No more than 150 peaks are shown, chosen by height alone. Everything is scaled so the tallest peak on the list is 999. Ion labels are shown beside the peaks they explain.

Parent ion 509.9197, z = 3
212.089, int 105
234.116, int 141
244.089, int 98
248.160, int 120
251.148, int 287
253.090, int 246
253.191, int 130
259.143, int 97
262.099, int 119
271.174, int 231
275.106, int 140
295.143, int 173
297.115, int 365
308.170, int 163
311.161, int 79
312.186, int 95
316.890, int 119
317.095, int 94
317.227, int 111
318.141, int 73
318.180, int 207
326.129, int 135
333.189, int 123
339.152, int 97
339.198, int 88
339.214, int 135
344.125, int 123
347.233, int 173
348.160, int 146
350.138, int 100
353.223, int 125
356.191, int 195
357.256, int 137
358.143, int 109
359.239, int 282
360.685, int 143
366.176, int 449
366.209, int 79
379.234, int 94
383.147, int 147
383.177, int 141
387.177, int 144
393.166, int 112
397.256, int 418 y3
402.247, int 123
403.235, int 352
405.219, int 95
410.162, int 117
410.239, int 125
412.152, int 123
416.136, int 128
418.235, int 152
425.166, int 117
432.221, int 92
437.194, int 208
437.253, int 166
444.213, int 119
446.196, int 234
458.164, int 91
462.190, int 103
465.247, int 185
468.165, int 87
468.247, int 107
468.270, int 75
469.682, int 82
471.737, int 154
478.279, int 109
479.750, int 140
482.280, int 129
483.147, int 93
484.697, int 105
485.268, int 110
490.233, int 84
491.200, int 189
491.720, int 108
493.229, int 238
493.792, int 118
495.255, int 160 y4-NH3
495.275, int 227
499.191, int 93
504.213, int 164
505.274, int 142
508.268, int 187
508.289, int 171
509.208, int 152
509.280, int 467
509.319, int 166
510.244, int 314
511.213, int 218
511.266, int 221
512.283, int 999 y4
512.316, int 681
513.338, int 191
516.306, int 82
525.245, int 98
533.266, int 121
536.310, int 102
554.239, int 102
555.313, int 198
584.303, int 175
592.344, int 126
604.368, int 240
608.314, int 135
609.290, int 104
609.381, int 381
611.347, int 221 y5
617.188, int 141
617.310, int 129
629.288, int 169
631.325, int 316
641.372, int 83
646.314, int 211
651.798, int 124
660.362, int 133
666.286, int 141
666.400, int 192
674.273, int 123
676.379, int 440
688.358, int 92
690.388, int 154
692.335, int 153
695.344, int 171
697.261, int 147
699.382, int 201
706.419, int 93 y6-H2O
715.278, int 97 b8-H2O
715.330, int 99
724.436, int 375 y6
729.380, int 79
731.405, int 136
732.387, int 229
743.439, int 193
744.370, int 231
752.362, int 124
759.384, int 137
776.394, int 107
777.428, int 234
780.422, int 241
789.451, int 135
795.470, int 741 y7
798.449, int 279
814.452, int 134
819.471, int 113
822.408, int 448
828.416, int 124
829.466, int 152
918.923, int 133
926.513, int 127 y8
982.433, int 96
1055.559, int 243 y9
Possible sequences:
1) AGSAGEEMALVDHLK | 0.99
Mods: none
Mass error: -1.7 ppm
Measured neutral mass: 1526.737 Da
Order not fixed by the main ion series: A1-E6, H13-K15

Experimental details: In terms of species, the sample is from Arabidopsis thaliana. Sample conditions: extract: IgG bead affinity purification, in-gel tryptic digest. Protein digestion was performed with trypsin. Instrument = maXis.